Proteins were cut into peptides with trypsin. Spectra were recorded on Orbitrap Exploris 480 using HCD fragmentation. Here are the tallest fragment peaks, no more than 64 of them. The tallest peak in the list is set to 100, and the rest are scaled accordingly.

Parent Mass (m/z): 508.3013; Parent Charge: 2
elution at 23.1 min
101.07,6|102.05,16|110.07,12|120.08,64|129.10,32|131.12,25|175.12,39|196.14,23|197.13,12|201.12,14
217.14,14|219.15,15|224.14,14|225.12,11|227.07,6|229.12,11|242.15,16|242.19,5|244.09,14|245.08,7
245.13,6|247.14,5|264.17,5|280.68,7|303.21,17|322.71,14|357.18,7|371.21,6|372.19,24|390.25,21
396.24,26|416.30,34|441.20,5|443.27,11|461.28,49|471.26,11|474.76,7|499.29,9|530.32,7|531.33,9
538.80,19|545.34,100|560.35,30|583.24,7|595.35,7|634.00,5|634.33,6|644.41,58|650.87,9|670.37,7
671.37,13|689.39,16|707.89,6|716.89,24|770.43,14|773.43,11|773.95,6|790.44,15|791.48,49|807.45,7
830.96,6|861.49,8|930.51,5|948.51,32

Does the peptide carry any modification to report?
Yes. Mods: cyclisation to pyroglutamate on the N-terminus.

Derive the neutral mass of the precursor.
1014.588 Da, found by subtracting 1.00728 from the m/z and multiplying the difference by 2.

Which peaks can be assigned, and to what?
y1+ = 175.12, y2+ = 303.21, y3+ = 416.30, y4+ = 545.34, y5+ = 644.41, y5++ = 322.71, y6+ = 791.48, y6++ = 396.24, b2+ = 225.12, b3+ = 372.19, b4+ = 471.26, y4-H2O++ = 264.17, a2+ = 197.13, a4+ = 443.27, precursor-H2O++ = 499.29, internal-VE-CO = 201.12, internal-FV-CO = 219.15, internal-VE = 229.12, internal-LK = 242.19, internal-FV = 247.14, Imm-Q = 101.07, Imm-E = 102.05, Imm-F = 120.08

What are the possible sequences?
[-17.0265]-QLFVELKR
Match confidence: 99%
Competing matches: none
Probably co-isolated: LQEDIDQIKSATEVASKR [z=4] - b2+ = 242.15, y3+ = 390.25, y4+ = 461.28, y5+ = 560.35, y6+ = 689.39, y7+ = 790.44, y9+ = 948.51